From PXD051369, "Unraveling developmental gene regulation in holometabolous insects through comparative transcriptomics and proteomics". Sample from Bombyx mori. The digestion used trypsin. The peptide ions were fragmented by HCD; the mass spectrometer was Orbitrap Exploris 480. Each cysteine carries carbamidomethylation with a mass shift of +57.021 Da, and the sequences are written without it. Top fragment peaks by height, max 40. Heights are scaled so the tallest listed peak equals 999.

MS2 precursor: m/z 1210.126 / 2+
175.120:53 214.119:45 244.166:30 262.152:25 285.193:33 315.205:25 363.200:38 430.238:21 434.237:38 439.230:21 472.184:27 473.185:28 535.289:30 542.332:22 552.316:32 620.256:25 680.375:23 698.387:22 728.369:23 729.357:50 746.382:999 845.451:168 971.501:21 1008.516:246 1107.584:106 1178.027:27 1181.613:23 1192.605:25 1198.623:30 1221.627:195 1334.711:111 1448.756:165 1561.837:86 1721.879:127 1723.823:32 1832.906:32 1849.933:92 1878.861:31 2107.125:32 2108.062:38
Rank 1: GVGVGSLQCLNLNVYVPNTATSR
ID confidence: 0.99
PTMs: only the fixed ones
Explained intensity: 88%
Bonds covered: 17 of 22
Ion assignments: {"175.120": "y1", "214.119": "b3", "262.152": "y2", "363.200": "y3", "434.237": "y4", "439.230": "b6-H2O", "535.289": "y5", "552.316": "b7-H2O", "680.375": "b8-H2O", "698.387": "b8", "728.369": "y7-H2O", "729.357": "y7-NH3", "746.382": "y7", "845.451": "y8", "971.501": "b10", "1008.516": "y9", "1107.584": "y10", "1181.613": "y22^2", "1198.623": "b12", "1221.627": "y11", "1334.711": "y12", "1448.756": "y13", "1561.837": "y14", "1721.879": "y15", "1832.906": "y16-NH3", "1849.933": "y16"}